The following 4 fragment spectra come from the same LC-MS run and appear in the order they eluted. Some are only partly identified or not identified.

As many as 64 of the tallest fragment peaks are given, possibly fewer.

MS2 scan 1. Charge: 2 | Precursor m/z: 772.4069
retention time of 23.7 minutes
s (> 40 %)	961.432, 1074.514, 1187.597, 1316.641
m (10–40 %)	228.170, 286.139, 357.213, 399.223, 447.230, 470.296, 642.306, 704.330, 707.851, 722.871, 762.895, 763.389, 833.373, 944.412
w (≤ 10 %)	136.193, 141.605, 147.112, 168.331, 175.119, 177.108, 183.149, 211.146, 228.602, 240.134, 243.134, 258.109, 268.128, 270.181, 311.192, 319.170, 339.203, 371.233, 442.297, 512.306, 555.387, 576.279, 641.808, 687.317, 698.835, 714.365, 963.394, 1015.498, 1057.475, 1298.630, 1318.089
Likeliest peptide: unknown

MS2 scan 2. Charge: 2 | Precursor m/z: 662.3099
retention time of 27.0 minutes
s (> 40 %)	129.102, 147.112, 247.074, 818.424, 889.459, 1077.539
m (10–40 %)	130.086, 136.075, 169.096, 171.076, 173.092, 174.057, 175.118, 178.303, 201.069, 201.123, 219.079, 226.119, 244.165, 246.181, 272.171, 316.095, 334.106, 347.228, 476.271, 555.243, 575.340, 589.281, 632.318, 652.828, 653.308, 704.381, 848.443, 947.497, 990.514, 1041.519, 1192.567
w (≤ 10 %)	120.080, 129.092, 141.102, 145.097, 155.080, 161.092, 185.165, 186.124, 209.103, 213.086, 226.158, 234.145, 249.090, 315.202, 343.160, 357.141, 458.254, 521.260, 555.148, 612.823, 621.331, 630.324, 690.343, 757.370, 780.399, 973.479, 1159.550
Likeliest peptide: MDSTANEVE(+14.02)SVK
Confidence in the match: leaning
Alternative assignments: nothing close
What each peak is:
mz,ion
129.102,y1-H2O
130.086,y1-NH3
145.097,internal-TA-CO
147.112,y1
155.080,internal-TA-H2O
173.092,internal-TA
219.079,a2
246.181,y2
247.074,b2
315.202,y3-H2O
316.095,b3-H2O
334.106,b3
343.160,internal-NEV
476.271,y4
575.340,y5
653.308,precursor-H2O²⁺
704.381,y6
818.424,y7
889.459,y8
973.479,y9-NH3
990.514,y9
1077.539,y10
1192.567,y11

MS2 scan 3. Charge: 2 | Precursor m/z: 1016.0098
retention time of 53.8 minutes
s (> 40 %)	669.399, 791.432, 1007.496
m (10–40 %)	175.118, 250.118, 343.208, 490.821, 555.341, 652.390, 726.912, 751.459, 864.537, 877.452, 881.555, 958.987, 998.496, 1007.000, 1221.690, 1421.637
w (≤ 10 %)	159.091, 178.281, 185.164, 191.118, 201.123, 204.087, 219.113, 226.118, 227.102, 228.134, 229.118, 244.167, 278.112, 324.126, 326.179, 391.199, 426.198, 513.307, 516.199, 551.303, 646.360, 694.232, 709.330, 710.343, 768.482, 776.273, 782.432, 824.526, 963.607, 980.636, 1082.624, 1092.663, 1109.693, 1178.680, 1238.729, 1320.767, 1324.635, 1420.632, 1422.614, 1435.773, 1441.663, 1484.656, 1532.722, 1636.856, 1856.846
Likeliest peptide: none found

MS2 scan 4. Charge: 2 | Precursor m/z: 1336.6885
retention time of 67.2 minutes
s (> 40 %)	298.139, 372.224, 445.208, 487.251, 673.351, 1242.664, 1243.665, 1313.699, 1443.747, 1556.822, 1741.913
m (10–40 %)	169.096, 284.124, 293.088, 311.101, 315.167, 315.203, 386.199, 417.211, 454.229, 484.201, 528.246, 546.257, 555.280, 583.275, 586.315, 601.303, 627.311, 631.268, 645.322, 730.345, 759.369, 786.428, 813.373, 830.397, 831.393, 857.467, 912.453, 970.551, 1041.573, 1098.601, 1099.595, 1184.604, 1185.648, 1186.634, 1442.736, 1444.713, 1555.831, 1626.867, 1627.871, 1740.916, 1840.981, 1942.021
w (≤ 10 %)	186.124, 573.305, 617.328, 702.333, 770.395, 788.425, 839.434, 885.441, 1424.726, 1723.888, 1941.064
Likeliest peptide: VGE(+14.02)AAE(+14.02)FTVNALEAGSGALALSVDGPAK
Confidence in the match: leaning
Alternative assignments: nothing close
What each peak is:
mz,ion
169.096,internal-PA
315.167,internal-TVN
315.203,y3
372.224,y4
487.251,y5
586.315,y6
673.351,y7
786.428,y8
857.467,y9
970.551,y10
1098.601,y12
1099.595,y12+i
1185.648,y13
1242.664,y14
1243.665,y14+i
1313.699,y15
1424.726,y16-H2O
1442.736,y16
1555.831,y17
1556.822,y17+i
1626.867,y18
1627.871,y18+i
1723.888,y19-NH3
1740.916,y19
1941.064,y21

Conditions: enzyme=trypsin. Note that the instrument was Orbitrap Fusion Lumos.